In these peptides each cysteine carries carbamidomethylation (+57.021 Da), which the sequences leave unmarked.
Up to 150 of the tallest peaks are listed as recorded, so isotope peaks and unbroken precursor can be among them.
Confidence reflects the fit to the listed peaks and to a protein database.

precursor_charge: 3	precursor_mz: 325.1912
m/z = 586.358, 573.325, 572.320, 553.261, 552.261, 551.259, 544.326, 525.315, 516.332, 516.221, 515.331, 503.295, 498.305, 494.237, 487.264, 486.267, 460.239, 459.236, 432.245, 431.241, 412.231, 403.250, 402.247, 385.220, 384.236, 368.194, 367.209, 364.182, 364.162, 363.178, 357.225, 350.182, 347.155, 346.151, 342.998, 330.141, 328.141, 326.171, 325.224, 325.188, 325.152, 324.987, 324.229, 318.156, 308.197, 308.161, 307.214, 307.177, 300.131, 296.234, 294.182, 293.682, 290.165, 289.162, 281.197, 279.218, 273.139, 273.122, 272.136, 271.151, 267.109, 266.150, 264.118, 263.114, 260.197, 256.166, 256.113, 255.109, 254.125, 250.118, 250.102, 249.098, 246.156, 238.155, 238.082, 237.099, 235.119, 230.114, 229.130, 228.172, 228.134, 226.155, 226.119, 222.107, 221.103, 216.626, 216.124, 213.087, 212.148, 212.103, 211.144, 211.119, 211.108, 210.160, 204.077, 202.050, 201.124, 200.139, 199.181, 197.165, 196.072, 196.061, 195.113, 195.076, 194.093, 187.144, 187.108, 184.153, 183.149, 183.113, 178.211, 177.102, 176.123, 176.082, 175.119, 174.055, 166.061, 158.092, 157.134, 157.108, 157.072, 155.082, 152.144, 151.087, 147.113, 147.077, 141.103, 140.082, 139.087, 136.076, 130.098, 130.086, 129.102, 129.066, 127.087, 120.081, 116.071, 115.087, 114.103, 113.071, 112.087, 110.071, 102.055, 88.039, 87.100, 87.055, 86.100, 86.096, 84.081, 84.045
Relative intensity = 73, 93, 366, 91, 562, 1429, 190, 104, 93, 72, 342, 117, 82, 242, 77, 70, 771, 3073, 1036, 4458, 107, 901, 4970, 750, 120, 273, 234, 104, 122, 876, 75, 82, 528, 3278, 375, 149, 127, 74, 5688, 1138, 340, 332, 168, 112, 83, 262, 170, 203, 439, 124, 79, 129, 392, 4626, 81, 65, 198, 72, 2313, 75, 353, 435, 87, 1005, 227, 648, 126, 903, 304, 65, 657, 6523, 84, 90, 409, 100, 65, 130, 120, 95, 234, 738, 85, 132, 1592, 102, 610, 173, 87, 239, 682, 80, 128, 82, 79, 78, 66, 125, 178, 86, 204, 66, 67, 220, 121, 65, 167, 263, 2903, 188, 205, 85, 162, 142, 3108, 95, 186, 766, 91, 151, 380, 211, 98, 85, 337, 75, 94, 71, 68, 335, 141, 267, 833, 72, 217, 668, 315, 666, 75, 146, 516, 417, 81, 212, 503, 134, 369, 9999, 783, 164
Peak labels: 175.119: y1, 289.162: y2, 402.247: y3, 515.331: y4, 249.098: b2, 346.151: b3, 459.236: b4, 572.320: b5, 157.108: y1-H2O, 158.092: y1-NH3, 271.151: y2-H2O, 272.136: y2-NH3, 384.236: y3-H2O, 385.220: y3-NH3, 498.305: y4-NH3, 328.141: b3-H2O, 84.045: a1, 221.103: a2, 318.156: a3, 431.241: a4, 544.326: a5, 325.188: parent+++, 183.149: internal PI-CO, 200.139: internal LN-CO, 211.144: internal PI, 228.134: internal LN, 235.119: internal HP, 324.229: internal PIL, 86.096: L/I immonium, 87.055: N immonium, 102.055: E immonium, 110.071: H immonium, 112.087: R-NH3 immonium, 87.100: L/I immonium 13C, 176.123: y1 13C, 184.153: internal PI-CO 13C, 212.148: internal PI 13C, 222.107: a2 13C, 250.102: b2 13C, 273.139: y2-NH3 13C, 290.165: y2 13C, 347.155: b3 13C, 403.250: y3 13C, 432.245: a4 13C, 460.239: b4 13C, 516.332: y4 13C, 573.325: b5 13C
ID: [Glu->pyro-Glu]-EHPILLNR [99%]
Elemental formula: C44H72N14O11
Theoretical neutral mass: 972.5505 Da
Mass error: +1.3 ppm
Neutral mass: 972.552 Da

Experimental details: In terms of species, the sample is from Borreliella burgdorferi. Conditions of this sample: run type: fraction series; strain: B31-5A4; extract: total proteome, high pH reversed-phase fractionation; fraction: fraction 2.